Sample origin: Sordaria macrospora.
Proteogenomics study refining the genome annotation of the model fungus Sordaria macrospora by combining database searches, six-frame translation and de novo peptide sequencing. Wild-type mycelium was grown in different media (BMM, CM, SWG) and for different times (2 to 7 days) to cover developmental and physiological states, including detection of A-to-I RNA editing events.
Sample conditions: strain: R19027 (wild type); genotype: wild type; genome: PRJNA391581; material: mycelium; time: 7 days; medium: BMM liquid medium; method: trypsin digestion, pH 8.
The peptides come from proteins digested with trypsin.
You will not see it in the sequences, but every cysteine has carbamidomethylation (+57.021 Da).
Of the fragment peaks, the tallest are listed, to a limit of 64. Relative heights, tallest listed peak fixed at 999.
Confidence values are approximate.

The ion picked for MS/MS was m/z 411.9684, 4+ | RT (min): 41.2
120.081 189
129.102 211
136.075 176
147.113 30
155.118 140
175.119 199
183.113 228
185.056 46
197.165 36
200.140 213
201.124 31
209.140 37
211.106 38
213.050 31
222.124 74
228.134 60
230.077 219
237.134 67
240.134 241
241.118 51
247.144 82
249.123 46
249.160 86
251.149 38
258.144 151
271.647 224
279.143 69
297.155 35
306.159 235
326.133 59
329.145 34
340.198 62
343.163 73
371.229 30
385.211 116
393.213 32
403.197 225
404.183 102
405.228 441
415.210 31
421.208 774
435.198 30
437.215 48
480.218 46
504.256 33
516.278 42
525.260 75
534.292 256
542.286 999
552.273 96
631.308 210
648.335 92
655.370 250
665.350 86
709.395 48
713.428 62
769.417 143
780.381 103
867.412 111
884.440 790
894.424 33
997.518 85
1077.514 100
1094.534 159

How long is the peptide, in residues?
13 residues long.

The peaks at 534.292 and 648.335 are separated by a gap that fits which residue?
Measured gap 114.043 versus residue mass 114.043: a match to asparagine (N).

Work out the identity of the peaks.
175.119 → y1
306.159 → y2
405.228 → y3
542.286 → y4
271.647 → y4^2
655.370 → y5
769.417 → y6
385.211 → y6^2
884.440 → y7
997.518 → y8
258.144 → b2
421.208 → b3
211.106 → b3^2
534.292 → b4
648.335 → b5
525.260 → y4-NH3
867.412 → y7-NH3
1094.534 → y9-NH3
240.134 → b2-H2O
241.118 → b2-NH3
403.197 → b3-H2O
404.183 → b3-NH3
516.278 → b4-H2O
631.308 → b5-NH3
393.213 → a3
200.140 → int LN-CO
209.140 → int HV-CO
228.134 → int LN
230.077 → int DN
237.134 → int HV
251.149 → int IH
343.163 → int NID
480.218 → int DNIH
136.075 → immonium Y

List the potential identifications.
KEYLNIDNIHVMR 99%

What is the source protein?
Myotubularin phosphatase domain-containing protein (SMACR_01920, A0A8S8ZGL7), residues 348 to 360.

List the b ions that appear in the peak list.
b2, b3, b4 and b5.

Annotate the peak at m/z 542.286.
The signal at m/z 542.286 corresponds to y4, namely the last 4 residues (HVMR), charge 1+.

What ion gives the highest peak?
m/z 542.286 corresponds to y4, i.e. the last 4 residues (HVMR), charge 1+.